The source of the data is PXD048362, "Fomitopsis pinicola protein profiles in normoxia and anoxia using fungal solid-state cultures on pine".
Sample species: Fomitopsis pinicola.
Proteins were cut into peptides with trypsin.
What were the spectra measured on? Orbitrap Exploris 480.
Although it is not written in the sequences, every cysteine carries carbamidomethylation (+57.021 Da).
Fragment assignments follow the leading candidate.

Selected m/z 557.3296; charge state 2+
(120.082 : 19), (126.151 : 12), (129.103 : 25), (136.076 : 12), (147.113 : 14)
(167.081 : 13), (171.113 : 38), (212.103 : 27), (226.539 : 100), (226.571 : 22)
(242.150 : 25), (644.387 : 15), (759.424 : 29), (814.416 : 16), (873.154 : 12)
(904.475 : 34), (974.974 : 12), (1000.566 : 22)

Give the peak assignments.
171.11	b2
759.42	y7
129.10	y1-H2O
242.15	b3
1000.57	y10
147.11	y1

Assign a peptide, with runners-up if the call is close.
IGAIDIDVVAK, probability 0.99